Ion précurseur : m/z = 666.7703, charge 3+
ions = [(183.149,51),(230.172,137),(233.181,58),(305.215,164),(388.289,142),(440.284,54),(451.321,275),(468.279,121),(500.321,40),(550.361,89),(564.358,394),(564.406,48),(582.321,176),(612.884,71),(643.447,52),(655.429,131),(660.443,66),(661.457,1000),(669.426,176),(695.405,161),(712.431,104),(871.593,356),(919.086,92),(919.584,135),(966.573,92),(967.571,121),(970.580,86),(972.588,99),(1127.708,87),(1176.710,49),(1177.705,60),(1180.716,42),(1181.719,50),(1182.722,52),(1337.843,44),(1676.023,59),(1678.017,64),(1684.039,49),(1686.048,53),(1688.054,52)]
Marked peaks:
* 451.321 = y1 +K[+304.2071]
* 564.406 = y2 +L
* 661.457 = y3 +P
* 871.593 = y5 +PI
* 468.279 = b1 +[+304.2071]-Y
* 582.321 = b2 +N
* 695.405 = b3 +L
* 1127.708 = b4 +K[+304.2071]
* 564.358 = b4^2
* 612.884 = b5^2 +P
* 1337.843 = b6 +I
* 669.426 = b6^2
* 643.447 = y3-18
* 440.284 = a1
* 305.215 = whole tag
Putative peptide: [+304.2071]-YNLK[+304.2071]PIPLK[+304.2071] (confidence 0.99)
Modifications: a TMTpro tag on the N-terminus, a TMTpro tag on K4 and a TMTpro tag on K9
Calculated monoisotopic mass: 1997.2859 Da
Precursor error: +1.6 ppm
Intensity explained: 62%
Cleavages seen: 8 of 8
Precursor neutral mass: 1997.289 Da
Order not fixed by the main ion series: none

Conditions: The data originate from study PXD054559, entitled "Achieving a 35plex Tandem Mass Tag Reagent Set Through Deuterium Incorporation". Source organism: Homo sapiens. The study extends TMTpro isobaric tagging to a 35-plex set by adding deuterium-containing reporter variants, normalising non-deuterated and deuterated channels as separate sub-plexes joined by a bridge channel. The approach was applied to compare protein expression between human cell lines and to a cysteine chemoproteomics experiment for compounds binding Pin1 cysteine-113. Recorded for this sample: material: cells. The protease here was trypsin. How were the ions fragmented? By HCD.